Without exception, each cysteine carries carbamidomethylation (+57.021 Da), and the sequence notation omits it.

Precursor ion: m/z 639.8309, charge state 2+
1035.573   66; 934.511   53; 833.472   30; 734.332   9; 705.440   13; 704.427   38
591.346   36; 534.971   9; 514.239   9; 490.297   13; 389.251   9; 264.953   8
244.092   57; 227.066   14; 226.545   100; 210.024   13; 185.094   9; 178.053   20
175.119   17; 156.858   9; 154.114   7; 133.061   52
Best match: DQTTEITTTLR 0.99
Chemical formula: C52H91N15O22 | Calculated monoisotopic mass: 1277.6463 Da | Intensity explained: 56% | Bond coverage: 8 of 10 | From protein: Ig-like domain (Group 3) (CBS1_04245, A0ABX5QRR5) | Location: 194-204 | Protein's organism: Fervidobacterium changbaicum
Fragment annotation: 1035.57 -> y9, 244.09 -> b2, 934.51 -> y8, 704.43 -> y6, 591.35 -> y5, 833.47 -> y7, 175.12 -> y1, 227.07 -> b2-NH3, 490.30 -> y4, 389.25 -> y3

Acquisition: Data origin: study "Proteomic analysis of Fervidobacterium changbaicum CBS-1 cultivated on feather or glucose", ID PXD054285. Sample organism: Fervidobacterium changbaicum. Experimental condition: strain: CBS-1; genome: CP026721. Protein digestion was performed with trypsin. The mass spectrometer was Orbitrap Exploris 480.